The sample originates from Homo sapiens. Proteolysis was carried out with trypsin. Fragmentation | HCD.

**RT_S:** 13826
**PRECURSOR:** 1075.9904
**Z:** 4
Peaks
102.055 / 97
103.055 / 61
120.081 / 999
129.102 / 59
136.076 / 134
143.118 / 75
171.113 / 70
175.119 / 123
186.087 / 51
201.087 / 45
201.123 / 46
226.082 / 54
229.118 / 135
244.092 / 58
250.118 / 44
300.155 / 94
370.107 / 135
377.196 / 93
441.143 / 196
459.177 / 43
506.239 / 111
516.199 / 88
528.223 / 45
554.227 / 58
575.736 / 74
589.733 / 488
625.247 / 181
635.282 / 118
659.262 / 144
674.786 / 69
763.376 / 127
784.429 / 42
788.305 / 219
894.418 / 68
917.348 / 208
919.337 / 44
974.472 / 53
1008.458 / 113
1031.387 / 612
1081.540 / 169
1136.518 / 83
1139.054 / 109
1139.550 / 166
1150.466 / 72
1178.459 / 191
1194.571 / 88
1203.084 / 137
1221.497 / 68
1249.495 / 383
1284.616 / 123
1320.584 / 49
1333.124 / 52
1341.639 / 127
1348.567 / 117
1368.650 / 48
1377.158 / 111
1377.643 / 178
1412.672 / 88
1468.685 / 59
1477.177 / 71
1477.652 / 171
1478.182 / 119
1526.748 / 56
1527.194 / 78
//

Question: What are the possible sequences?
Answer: [-17.0265]-QMREMEENFAVEAANYQDTIGRLQDEIQNMKEEMAR
Probability correct: 0.99
Also possible: none

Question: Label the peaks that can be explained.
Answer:
- 175.119: y1
- 377.196: y3
- 506.239: y4
- 635.282: y5
- 763.376: y6
- 894.418: y7
- 1008.458: y8
- 1136.518: y9
- 974.472: y16(2+)
- 1081.540: y18(2+)
- 1139.054: y19(2+)
- 1203.084: y20(2+)
- 1284.616: y21(2+)
- 1341.639: y22(2+)
- 1377.158: y23(2+)
- 1412.672: y24(2+)
- 528.223: b4
- 659.262: b5
- 788.305: b6
- 917.348: b7
- 459.177: b7(2+)
- 1031.387: b8
- 516.199: b8(2+)
- 1178.459: b9
- 589.733: b9(2+)
- 1249.495: b10
- 625.247: b10(2+)
- 1348.567: b11
- 674.786: b11(2+)
- 1194.571: y20-NH3(2+)
- 1333.124: y22-NH3(2+)
- 1368.650: y23-NH3(2+)
- 1468.685: y25-NH3(2+)
- 1150.466: a9
- 1221.497: a10
- 143.118: AV-CO internal
- 171.113: AV internal
- 186.087: AN internal
- 201.087: EA internal
- 201.123: VE-CO internal
- 226.082: EN-H2O internal
- 229.118: VE internal
- 244.092: EN internal
- 300.155: AVE internal
- 102.055: immonium E
- 120.081: immonium F
- 136.076: immonium Y
- 1139.550: y19(2+) iso1

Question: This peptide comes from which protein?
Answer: Vimentin (VIM, P08670), residues 343 to 378.

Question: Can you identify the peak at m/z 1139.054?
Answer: The peak at m/z 1139.054 belongs to y19(2+), i.e. the last 19 residues (DTIGRLQDEIQNMKEEMAR), charge 2+.